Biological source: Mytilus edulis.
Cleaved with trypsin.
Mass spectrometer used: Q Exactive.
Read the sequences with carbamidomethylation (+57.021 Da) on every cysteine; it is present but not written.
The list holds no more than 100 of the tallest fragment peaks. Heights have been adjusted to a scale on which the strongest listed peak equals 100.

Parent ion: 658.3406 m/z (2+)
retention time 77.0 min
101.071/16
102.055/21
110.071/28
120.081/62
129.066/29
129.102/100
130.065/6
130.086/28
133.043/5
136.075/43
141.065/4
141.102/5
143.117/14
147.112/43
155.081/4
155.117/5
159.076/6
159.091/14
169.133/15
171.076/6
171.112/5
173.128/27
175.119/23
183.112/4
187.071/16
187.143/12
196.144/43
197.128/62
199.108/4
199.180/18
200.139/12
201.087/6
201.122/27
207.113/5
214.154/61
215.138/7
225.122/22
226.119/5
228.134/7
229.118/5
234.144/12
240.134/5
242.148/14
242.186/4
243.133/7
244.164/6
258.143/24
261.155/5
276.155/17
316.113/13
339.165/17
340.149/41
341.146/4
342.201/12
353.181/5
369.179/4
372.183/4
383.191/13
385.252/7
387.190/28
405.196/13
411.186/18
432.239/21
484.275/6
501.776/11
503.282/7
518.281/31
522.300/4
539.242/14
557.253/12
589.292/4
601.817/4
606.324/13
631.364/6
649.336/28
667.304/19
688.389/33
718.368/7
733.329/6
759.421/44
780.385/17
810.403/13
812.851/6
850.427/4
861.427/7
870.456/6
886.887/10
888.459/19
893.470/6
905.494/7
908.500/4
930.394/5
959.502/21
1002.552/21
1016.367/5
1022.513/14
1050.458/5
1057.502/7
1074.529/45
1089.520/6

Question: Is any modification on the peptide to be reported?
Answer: No, there is none to report.

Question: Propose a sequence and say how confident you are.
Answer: QIDAEAGLLEEK [0.99]

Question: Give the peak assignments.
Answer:
y1 147.112
y2 276.155
y3 405.196
y4 518.281
y5 631.364
y6 688.389
y7 759.421
y8 888.459
y9 959.502
y10 1074.529
b2 242.148
b5 557.253
y1-18 129.102
y1-17 130.086
y2-18 258.143
y3-18 387.190
y8-18 870.456
y10-17 1057.502
b2-17 225.122
b3-18 339.165
b3-17 340.149
b4-17 411.186
b5-18 539.242
b7-18 667.304
b8-18 780.385
b9-18 893.470
b10-18 1022.513
a1 101.071
a2 214.154
precursor-18^2+ 649.336
internal AG 129.066
internal GL-28 143.117
internal DA-28 159.076
internal GL 171.112
internal DA 187.071
internal AE 201.087
internal ID-28 201.122
internal LE-28 215.138
internal ID 229.118
internal LE 243.133
internal DAE 316.113
imm E 102.055

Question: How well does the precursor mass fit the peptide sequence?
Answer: Calculated m/z 658.3406 implies an error of 0.0 ppm.

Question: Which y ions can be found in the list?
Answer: y1, y2, y3, y4, y5, y6, y7, y8, y9 and y10.

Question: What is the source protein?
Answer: EH domain-binding protein 1-like protein 1,EH domain-binding protein 1 (MEDL_37971, A0A8S3T1M5), residues 979 to 990.

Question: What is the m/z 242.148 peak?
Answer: m/z 242.148: b2, the first 2 residues (QI), charge 1+.